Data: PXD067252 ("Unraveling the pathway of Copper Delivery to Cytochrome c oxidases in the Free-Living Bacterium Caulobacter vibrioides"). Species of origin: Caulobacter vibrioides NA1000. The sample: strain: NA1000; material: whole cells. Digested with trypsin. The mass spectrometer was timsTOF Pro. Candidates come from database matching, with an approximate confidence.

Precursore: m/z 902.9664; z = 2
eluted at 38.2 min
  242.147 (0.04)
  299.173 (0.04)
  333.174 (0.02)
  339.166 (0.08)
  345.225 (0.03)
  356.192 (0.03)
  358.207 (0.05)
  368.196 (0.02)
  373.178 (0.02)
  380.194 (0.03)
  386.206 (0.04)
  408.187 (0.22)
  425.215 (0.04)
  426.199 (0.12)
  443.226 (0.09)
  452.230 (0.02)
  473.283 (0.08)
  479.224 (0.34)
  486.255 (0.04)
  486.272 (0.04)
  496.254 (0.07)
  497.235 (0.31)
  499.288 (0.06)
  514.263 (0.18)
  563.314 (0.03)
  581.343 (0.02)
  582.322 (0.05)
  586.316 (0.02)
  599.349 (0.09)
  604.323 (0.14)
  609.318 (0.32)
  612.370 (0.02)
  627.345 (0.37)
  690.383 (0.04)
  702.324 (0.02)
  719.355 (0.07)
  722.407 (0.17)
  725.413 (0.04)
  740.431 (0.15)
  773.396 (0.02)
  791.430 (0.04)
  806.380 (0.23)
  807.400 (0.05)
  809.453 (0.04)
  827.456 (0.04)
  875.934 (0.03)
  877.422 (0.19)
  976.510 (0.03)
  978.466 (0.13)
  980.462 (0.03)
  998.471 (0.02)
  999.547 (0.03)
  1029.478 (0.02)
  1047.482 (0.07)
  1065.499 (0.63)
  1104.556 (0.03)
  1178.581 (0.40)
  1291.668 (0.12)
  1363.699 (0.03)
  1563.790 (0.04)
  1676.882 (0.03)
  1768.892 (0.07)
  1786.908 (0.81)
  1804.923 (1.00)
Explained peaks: {"b_2": 242.147, "b_3": 299.173, "b_4-NH3": 339.166, "y_3": 345.225, "b_4": 356.192, "b_5-H2O": 425.215, "b_5-NH3": 426.199, "b_5": 443.226, "y_4": 473.283, "b_6-H2O": 496.254, "b_6-NH3": 497.235, "b_6": 514.263, "a_7": 599.349, "y_5": 604.323, "b_7": 627.345, "y_6-NH3": 702.324, "y_6": 719.355, "b_8": 740.431, "y_16-H2O++": 773.396, "y_7": 806.380, "b_9-H2O": 809.453, "b_9": 827.456, "y_8": 877.422, "y_9": 978.466, "b_11": 999.547, "y_10-H2O": 1047.482, "y_10": 1065.499, "y_11": 1178.581, "y_12": 1291.668, "y_16": 1563.790, "y_17": 1676.882, "precursor": 1804.923}
Leading candidate: QLGGSAIISTASDMQLGR
Probability: 99%
Modified residues: none
Molecular formula: C74H129N23O27S
Calculated mass: 1803.9149 Da
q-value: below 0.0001
From protein: Ornithine carbamoyltransferase (argF, Q9A653)
Position in protein: 72-89
Species: Caulobacter vibrioides
Neutral mass: 1803.918 Da
Order taken from the database: L16-R18
Likely also present: GSDLLSEQGQTPLFDAK [z=2] - y_3 333.174, b_5 486.255, y_6 690.383, y_7 791.430, y_9 976.510